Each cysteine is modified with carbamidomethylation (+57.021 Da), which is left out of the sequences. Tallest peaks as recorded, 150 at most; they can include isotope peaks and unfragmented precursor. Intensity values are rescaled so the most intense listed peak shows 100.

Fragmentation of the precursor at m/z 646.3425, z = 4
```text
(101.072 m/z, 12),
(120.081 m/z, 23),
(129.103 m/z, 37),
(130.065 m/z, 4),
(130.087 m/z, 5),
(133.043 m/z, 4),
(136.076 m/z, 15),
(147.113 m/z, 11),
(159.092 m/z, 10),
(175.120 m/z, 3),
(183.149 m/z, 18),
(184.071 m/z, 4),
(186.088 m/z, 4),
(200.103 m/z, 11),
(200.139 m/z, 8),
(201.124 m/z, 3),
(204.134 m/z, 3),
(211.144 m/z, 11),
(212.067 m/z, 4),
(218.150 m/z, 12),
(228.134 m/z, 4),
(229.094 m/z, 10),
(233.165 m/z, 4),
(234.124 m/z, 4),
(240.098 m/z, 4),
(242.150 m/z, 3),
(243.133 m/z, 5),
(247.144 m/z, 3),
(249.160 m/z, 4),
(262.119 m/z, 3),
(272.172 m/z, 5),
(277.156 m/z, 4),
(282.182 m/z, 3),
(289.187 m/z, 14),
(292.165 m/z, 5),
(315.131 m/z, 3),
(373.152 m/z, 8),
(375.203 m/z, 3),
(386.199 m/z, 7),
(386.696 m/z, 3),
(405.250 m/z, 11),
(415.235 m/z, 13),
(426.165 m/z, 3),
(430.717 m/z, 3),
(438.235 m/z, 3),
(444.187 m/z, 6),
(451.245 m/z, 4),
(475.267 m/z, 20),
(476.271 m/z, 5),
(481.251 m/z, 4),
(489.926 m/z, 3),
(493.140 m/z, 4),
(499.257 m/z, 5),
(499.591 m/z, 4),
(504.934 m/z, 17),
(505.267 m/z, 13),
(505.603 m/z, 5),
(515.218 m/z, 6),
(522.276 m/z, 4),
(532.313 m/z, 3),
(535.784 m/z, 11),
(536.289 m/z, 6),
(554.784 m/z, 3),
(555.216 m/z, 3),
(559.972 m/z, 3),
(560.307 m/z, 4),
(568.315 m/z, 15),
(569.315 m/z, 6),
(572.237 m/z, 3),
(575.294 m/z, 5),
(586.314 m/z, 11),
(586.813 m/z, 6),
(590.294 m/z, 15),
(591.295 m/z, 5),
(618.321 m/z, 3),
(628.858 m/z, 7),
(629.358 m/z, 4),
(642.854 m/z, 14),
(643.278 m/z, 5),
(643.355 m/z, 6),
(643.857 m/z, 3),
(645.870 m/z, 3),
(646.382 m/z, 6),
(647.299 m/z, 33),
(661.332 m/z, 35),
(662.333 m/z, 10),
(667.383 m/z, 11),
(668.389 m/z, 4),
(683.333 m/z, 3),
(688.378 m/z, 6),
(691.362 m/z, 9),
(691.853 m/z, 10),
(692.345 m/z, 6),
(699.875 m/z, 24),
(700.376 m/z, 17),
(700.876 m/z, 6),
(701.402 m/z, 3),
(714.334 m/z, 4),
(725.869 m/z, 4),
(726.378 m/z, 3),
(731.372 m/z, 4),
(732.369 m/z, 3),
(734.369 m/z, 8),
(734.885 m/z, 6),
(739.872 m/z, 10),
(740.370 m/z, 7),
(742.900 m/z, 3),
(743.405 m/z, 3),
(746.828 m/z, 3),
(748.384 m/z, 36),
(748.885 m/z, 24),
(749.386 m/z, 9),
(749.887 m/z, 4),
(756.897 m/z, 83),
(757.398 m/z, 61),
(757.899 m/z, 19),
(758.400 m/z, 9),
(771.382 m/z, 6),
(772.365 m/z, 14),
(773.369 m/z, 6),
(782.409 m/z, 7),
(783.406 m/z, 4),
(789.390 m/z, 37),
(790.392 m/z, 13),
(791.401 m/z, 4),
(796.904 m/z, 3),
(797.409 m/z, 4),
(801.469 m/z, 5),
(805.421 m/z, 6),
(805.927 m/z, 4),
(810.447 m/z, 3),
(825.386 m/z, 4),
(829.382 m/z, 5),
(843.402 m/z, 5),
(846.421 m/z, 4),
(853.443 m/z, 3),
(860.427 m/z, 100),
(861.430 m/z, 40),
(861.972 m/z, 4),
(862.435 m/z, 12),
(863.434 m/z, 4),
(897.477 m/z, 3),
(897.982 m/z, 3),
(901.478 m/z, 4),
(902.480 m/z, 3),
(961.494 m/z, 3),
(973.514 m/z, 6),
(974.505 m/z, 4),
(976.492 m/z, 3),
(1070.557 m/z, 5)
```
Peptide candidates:
- KYLYVDKNFINNPLAQADWAAK (0.99)
PTMs: none; Monoisotopic mass: 2581.3329 Da; Precursor mass error: +3.1 ppm; Intensity explained: 77%; Backbone bonds with an ion: 18 of 21; Source protein: Myosin-9 (MYH9, P35579); Residues: 8-29; Organism: Homo sapiens; Neutral mass: 2581.341 Da; Residues whose order the peaks leave open: K1-Y2, K7-F9
Fragment assignments: Imm-Q at 101.07 | Imm-F at 120.08 | y1-H2O at 129.10 | y1-NH3 at 130.09 | Imm-Y at 136.08 | y1 at 147.11 | Imm-W at 159.09 | internal PL-CO at 183.15 | internal AQ at 200.10 | y2-H2O at 200.14 | y2-NH3 at 201.12 | internal PL at 211.14 | y2 at 218.15 | internal IN at 228.13 | internal NN at 229.09 | internal NF-CO at 234.12 | internal YL-CO at 249.16 | internal NF at 262.12 | internal YL at 277.16 | internal PLA at 282.18 | y3 at 289.19 | b2 at 292.17 | internal QAD at 315.13 | internal ADW at 373.15 | internal NFI at 375.20 | b3 at 405.25 | y8 2+ at 430.72 | internal ADWA at 444.19 | y4 at 475.27 | y4 13C at 476.27 | b12 3+ at 504.93 | b12 3+ 13C at 505.27 | b12 3+ 13C2 at 505.60 | y10 2+ at 535.78 | y10 2+ 13C at 536.29 | b4 at 568.32 | b4 13C at 569.32 | b9 2+ at 586.31 | b9 2+ 13C at 586.81 | y5 at 590.29 | y5 13C at 591.30 | b10 2+ at 642.85 | b10 2+ 13C at 643.36 | b10 2+ 13C2 at 643.86 | y6 at 661.33 | y6 13C at 662.33 | b5 at 667.38 | b5 13C at 668.39 | b11-NH3 2+ at 691.36 | b11 2+ at 699.88 | b11 2+ 13C at 700.38 | b11 2+ 13C2 at 700.88 | b12-NH3 2+ at 748.38 | b12-NH3 2+ 13C at 748.89 | b12-NH3 2+ 13C2 at 749.39 | b12-NH3 2+ 13C3 at 749.89 | b12 2+ at 756.90 | b12 2+ 13C at 757.40 | b12 2+ 13C2 at 757.90 | b12 2+ 13C3 at 758.40 | y7-H2O at 771.38 | y7-NH3 at 772.37 | y7-NH3 13C at 773.37 | b6 at 782.41 | b6 13C at 783.41 | y7 at 789.39 | y7 13C at 790.39 | y7 13C2 at 791.40 | b13-NH3 2+ at 796.90 | b13-NH3 2+ 13C at 797.41 | b13 2+ at 805.42 | b13 2+ 13C at 805.93 | y8-NH3 at 843.40 | y8 at 860.43 | y8 13C at 861.43 | b14 2+ at 861.97 | y8 13C2 at 862.44 | y8 13C3 at 863.43 | b15 2+ at 897.48 | b15 2+ 13C at 897.98 | y9 at 973.51 | y10 at 1070.56

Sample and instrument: Sample organism: Homo sapiens. Fragmentation method: HCD.